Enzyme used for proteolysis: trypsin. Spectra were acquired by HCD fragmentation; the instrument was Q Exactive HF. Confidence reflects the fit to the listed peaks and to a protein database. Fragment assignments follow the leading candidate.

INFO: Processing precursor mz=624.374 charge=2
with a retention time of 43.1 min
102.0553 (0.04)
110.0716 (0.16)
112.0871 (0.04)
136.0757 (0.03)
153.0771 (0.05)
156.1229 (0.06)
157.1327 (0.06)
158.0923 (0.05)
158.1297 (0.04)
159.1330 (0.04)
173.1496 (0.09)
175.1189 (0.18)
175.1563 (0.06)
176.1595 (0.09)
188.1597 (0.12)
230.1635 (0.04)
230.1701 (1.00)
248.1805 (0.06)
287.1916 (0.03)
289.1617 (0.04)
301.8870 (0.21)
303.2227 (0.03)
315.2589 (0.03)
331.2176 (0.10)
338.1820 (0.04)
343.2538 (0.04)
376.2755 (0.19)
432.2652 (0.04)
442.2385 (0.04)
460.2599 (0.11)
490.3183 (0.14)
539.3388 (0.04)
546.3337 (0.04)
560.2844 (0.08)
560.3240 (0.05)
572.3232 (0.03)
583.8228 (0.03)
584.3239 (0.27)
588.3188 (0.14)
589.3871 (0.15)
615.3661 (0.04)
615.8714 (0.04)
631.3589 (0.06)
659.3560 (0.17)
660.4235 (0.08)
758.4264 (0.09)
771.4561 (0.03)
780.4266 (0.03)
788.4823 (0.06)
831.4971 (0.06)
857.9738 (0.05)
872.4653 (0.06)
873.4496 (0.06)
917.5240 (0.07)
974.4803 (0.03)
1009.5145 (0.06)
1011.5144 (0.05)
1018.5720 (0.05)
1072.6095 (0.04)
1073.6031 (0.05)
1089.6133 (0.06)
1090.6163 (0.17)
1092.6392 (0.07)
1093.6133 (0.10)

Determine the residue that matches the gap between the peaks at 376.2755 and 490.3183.
Gap 114.0428: asparagine (N), residue mass 114.0429.

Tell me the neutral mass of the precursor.
1246.733 Da; that is (m/z − 1.00728) times 2.

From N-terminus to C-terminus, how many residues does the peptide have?
Its length is 7 residues.

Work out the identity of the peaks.
376.2755 y1 +K[TMT6plex]; 490.3183 y2 +N; 589.3871 y3 +V; 660.4235 y4 +A; 788.4823 y5 +Q; 917.5240 y6 +E; 331.2176 b1 +[TMT6plex]-T; 460.2599 b2 +E; 588.3188 b3 +Q; 659.3560 b4 +A; 758.4264 b5 +V; 872.4653 b6 +N; 771.4561 y5-NH3; 303.2227 a1; 432.2652 a2; 560.3240 a3; 631.3589 a4; 615.3661 parent-H2O(2+); 102.0553 imm E; 230.1701 whole tag; 615.8714 parent-H2O(2+) 13C

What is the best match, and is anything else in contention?
1. [TMT6plex]-TEQAVNK[TMT6plex]	99%

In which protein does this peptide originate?
Calcium-independent phospholipase A2-gamma (Pnpla8, Q8K1N1), residues 324 to 330.

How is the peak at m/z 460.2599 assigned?
m/z 460.2599: b2, the first 2 residues (TE), charge 1+.

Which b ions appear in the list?
b1, b2, b3, b4, b5 and b6.